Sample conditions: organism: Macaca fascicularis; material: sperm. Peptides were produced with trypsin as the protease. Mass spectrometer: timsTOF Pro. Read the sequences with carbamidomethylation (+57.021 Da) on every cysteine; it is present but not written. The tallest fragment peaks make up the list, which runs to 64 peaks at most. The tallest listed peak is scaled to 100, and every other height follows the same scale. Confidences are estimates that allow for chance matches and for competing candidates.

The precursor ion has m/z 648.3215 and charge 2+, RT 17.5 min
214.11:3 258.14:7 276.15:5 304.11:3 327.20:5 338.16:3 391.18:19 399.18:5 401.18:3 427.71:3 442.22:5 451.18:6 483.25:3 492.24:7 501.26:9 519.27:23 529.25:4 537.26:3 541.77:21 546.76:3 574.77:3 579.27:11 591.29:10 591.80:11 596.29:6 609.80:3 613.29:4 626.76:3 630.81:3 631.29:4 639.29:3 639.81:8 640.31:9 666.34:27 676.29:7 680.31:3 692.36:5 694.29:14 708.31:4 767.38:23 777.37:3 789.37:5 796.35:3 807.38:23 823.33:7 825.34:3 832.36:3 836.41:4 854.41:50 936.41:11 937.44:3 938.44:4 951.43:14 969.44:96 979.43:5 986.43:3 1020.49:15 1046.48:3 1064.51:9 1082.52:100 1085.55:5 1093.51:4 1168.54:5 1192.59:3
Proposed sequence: NVLDSTFKDEK [99%]
Modifications: none | Calculated monoisotopic mass: 1294.6405 Da | Cleavages seen: 9 of 10 | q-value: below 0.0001 | Precursor neutral mass: 1294.628 Da
Peak identities: 1082.52 (y(9)) | 969.44 (y(8)) | 854.41 (y(7)) | 666.34 (y(5)) | 519.27 (y(4)) | 767.38 (y(6)) | 541.77 (y(9)^2+) | 391.18 (y(3)) | 1020.49 (b(9)) | 951.43 (y(8)-18) | 591.80 (y(10)^2+ isotope) | 591.29 (y(10)^2+) | 1064.51 (y(9)-18) | 501.26 (y(4)-18) | 640.31 (precursor-17^2+ isotope) | 639.81 (precursor-17^2+) | 258.14 (y(2)-18) | 492.24 (internal TFKD) | 451.18 (internal DSTF) | 327.20 (b(3)) | 276.15 (y(2)) | 442.22 (b(4)) | 529.25 (b(5)) | 613.29 (b(6)-17) | 836.41 (y(7)-18) | 777.37 (b(7)) | 427.71 (y(7)^2+)